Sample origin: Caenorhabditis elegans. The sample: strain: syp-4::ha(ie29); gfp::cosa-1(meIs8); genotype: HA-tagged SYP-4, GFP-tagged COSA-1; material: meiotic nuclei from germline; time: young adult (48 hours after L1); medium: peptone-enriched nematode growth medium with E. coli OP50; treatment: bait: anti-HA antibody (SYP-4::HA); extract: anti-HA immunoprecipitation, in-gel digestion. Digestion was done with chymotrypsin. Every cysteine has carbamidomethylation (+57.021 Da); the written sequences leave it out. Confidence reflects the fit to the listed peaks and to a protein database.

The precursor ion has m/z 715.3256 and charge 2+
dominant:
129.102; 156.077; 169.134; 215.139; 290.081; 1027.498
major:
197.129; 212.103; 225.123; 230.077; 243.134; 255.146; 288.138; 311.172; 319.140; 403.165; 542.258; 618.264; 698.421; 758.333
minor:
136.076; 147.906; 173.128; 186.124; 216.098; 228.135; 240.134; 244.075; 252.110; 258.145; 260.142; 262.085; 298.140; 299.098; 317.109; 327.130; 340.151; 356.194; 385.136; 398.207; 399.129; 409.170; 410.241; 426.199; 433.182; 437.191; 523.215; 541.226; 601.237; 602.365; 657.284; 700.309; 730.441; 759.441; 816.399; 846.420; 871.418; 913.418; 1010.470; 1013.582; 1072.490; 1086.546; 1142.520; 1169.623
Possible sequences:
  ELDNSLTDGETVH | confident
Mods: none
Cleavages seen: 9 of 12
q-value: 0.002
Measured neutral mass: 1428.637 Da
Order not fixed by the main ion series: E1-L2, N4-S5, G9-E10
Annotation: y1 at 156.077 | y2 at 255.146 | y3 at 356.194 | y5 at 542.258 | y6 at 657.284 | y7 at 758.333 | y8 at 871.418 | y10 at 1072.490 | b2 at 243.134 | b2-H2O at 225.123 | b3-H2O at 340.151 | b5-H2O at 541.226 | a2 at 215.139 | int. DNS-H2O at 299.098 | int. DNS at 317.109